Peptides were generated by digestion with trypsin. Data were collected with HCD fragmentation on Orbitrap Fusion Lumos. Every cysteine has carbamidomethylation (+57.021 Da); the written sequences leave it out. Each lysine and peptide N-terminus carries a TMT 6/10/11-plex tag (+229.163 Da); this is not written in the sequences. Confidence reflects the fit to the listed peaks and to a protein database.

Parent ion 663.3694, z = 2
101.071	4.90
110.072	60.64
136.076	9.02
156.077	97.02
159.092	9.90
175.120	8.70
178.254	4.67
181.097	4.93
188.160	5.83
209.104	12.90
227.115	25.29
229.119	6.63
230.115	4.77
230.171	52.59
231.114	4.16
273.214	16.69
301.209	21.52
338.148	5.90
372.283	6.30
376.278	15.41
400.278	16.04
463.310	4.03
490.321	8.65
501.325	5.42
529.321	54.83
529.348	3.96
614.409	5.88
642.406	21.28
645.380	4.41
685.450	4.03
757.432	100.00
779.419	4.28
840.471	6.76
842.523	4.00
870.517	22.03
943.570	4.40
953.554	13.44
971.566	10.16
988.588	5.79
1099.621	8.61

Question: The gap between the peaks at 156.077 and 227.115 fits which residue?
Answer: With a residue mass of 71.037, alanine (A) matches the gap of 71.038.

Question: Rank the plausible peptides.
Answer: AVEIDLTQAH
Probability: 0.99
Close rivals: none found

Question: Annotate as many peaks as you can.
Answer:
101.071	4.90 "imm(Q)"
110.072	60.64 "imm(H)"
136.076	9.02 "none"
156.077	97.02 "y(1)"
159.092	9.90 "none"
175.120	8.70 "none"
178.254	4.67 "none"
181.097	4.93 "none"
188.160	5.83 "none"
209.104	12.90 "y(2)-H2O"
227.115	25.29 "y(2)"
229.119	6.63 "int. VE"
230.115	4.77 "int. TQ"
230.171	52.59 "tag ion"
231.114	4.16 "none"
273.214	16.69 "a(1)"
301.209	21.52 "b(1)"
338.148	5.90 "y(3)-NH3"
372.283	6.30 "a(2)"
376.278	15.41 "none"
400.278	16.04 "b(2)"
463.310	4.03 "none"
490.321	8.65 "none"
501.325	5.42 "a(3)"
529.321	54.83 "b(3)"
529.348	3.96 "none"
614.409	5.88 "a(4)"
642.406	21.28 "b(4)"
645.380	4.41 "none"
685.450	4.03 "none"
757.432	100.00 "b(5)"
779.419	4.28 "none"
840.471	6.76 "none"
842.523	4.00 "a(6)"
870.517	22.03 "b(6)"
943.570	4.40 "a(7)"
953.554	13.44 "b(7)-H2O"
971.566	10.16 "b(7)"
988.588	5.79 "none"
1099.621	8.61 "b(8)"

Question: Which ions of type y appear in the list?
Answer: y1 and y2.